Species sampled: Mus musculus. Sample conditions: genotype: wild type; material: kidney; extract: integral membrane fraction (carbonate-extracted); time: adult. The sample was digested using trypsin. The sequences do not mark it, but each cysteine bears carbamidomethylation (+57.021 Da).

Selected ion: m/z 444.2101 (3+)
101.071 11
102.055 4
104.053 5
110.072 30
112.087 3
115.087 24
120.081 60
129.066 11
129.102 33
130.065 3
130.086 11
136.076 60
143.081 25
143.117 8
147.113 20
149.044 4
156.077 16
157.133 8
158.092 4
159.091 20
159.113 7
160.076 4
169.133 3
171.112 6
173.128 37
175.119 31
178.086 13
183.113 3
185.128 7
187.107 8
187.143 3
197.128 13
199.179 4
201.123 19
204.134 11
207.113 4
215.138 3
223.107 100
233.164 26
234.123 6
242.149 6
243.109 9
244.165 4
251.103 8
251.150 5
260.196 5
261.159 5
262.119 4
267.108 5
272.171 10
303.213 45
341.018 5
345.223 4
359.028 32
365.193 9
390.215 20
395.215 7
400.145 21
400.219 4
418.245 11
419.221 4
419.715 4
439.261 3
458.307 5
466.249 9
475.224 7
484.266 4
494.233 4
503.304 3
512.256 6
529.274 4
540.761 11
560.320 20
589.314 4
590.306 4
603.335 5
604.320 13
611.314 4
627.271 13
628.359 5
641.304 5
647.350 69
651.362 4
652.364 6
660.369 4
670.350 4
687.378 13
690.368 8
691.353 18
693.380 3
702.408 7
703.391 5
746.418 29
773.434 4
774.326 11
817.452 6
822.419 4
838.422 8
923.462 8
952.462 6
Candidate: SYGANFSWN(deam)KR (high)
Mods: deamidation on N9
Molecular formula: C60H83N17O18
Calculated mass: 1329.6102 Da
Mass error: -1.3 ppm
Cleavages seen: 9 of 10
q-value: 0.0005
Precursor neutral mass: 1329.608 Da
Residues whose order the peaks leave open: S1-Y2
Explained peaks:
R-NH3 immonium 112.087
F immonium 120.081
Y immonium 136.076
y1-NH3 158.092
W immonium 159.091
y1 175.119
a2 223.107
GAN internal 243.109
b2 251.103
y2 303.213
y3 418.245
y6++ 419.715
y8++ 512.256
y9++ 540.761
y4 604.320
y5 691.353
y6 838.422
y7 952.462